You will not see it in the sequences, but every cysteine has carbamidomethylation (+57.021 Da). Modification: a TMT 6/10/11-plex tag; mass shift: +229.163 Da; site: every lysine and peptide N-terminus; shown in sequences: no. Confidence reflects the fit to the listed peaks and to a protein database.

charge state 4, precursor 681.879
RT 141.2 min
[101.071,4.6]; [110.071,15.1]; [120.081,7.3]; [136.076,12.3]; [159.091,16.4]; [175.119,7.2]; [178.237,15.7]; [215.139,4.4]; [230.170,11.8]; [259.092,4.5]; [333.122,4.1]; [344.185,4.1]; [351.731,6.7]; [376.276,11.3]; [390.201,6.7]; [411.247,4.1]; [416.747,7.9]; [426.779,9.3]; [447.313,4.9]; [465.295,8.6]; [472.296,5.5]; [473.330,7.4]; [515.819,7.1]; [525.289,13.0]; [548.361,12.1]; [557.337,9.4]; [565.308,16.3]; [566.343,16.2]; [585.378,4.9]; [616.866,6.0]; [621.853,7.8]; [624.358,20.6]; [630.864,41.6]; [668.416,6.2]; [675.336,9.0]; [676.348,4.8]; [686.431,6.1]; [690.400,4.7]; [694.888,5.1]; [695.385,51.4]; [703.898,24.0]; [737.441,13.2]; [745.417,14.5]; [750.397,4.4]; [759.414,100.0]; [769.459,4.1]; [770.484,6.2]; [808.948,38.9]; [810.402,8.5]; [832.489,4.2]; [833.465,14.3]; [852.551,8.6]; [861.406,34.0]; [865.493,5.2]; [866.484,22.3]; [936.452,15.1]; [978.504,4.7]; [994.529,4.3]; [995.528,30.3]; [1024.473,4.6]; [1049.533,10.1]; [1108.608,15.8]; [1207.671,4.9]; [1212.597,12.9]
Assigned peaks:
  101.071 Imm-Q
  110.071 Imm-H
  175.119 y(1)
  230.170 intact tag
  259.092 int EE
  351.731 b(2)++
  411.247 y(3)
  465.295 b(4)++
  515.819 b(5)++
  525.289 y(4)
  557.337 b(6)-H2O++
  566.343 b(6)++
  621.853 b(7)-H2O++
  624.358 y(5)
  630.864 b(7)++
  695.385 b(8)++
  737.441 y(6)
  759.414 b(9)++
  808.948 b(10)++
  865.493 b(11)++
  866.484 y(7)
  978.504 y(8)-NH3
  994.529 b(13)++
  995.528 y(8)
  1108.608 y(9)
  1207.671 y(10)
Peptide: KDINTTEEQVLEEIVNHVR 0.99
Calculated monoisotopic mass: 2723.4860 Da | Explained intensity: 57% | From protein: Acyl-CoA synthetase short-chain family member 3, mitochondrial (ACSS3, A0ABI7XHX6) | Protein positions: 703-721 | Neutral mass: 2723.487 Da

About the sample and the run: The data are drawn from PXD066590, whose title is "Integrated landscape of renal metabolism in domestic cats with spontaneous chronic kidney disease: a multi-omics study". This sample is of Felis catus origin. Conditions of this sample: material: kidney medulla. Digested with trypsin. Acquisition was done on Orbitrap Fusion Lumos.